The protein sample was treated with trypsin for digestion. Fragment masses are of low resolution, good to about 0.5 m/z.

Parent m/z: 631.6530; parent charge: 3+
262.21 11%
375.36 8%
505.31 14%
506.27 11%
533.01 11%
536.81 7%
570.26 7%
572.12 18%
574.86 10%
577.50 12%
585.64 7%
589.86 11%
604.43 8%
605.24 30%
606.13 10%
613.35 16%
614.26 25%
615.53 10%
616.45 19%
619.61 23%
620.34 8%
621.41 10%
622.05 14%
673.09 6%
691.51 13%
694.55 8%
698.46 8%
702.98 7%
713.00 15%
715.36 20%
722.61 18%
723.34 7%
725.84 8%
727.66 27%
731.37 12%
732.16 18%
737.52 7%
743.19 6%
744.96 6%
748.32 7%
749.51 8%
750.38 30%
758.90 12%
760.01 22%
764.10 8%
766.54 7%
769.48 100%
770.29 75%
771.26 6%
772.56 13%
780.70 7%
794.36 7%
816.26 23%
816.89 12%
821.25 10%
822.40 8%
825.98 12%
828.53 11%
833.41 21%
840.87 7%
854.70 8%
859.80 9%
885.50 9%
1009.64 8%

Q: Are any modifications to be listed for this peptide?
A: No, nothing to report.

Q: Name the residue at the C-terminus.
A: It is arginine (R).

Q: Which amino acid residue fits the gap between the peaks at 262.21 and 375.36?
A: The interval measures 113.15 and matches leucine or isoleucine (L/I), residue mass 113.08.

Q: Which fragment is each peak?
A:
* 769.48 = y13++
* 750.38 = y6
* 760.01 = b13++
* 833.41 = y14++
* 715.36 = b6
* 616.45 = b5
* 713.00 = y12++
* 816.89 = b14++
* 828.53 = b7
* 262.21 = y2
* 589.86 = y10++
* 821.25 = y7
* 859.80 = b15++
* 375.36 = y3
* 694.55 = b12++
* 698.46 = b6-NH3
* 536.81 = b9++

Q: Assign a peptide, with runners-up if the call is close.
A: NIQLFVLDEADEMLSR (99%)

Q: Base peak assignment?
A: The peak at m/z 769.48 belongs to y13++, i.e. the last 13 residues (LFVLDEADEMLSR), charge 2+.